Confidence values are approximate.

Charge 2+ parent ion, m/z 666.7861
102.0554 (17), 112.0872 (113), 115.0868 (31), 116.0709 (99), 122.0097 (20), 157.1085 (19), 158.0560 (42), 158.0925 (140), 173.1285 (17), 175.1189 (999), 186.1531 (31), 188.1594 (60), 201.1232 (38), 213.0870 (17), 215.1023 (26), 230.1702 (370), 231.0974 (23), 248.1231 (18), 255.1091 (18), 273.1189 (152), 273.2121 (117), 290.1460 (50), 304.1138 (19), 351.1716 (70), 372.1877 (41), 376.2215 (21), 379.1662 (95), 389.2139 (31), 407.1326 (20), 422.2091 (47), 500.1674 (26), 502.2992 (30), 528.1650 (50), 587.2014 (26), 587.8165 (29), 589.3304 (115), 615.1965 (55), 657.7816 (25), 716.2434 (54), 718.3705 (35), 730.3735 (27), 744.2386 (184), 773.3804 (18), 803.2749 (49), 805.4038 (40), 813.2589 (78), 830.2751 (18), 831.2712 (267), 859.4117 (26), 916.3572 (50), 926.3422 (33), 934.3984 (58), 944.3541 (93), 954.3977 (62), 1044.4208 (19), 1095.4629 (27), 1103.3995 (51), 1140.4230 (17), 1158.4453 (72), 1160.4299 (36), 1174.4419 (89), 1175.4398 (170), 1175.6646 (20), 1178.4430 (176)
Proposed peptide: [TMT6plex]-C[Methylthio]C[Methylthio]SESLVDR [very high, 99%]
Molecular formula: C48[13C]4H90N13[15N]O18S4
Monoisotopic mass: 1331.5545 Da
Precursor error: +2.4 ppm
Bonds covered: 8 of 8
From protein: Albumin (ALB, P49065)
Position in protein: 500-508
Labelled peaks:
mz,ion
175.1189,y1
230.1702,intact tag
831.2712,b5
744.2386,b4
273.1189,y2-NH3
158.0925,y1-NH3
589.3304,y5
112.0872,imm(R-NH3)
379.1662,b1
944.3541,b6
813.2589,b5-H2O
1158.4453,b8
351.1716,a1
954.3977,y8
615.1965,b3
716.2434,a4
916.3572,a6
290.1460,y2
528.1650,b2
803.2749,a5
372.1877,y3-NH3
805.4038,y7
201.1232,internal-SL
718.3705,y6
926.3422,b6-H2O
389.2139,y3
502.2992,y4
587.2014,a3
215.1023,internal-VD
500.1674,a2
657.7816,precursor-H2O++
304.1138,internal-SES
157.1085,y1-H2O
173.1285,internal-SL-CO
102.0554,imm(E)

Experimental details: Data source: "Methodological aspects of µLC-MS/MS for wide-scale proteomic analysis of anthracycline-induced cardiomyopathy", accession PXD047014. The sample was taken from Oryctolagus cuniculus. The sample: strain: New Zealand White; material: left ventricular myocardium; tmt channels: daunorubicin-treated and saline control, 3 animals each. The protease here was trypsin. The spectra come from Q Exactive, and fragmentation was by HCD.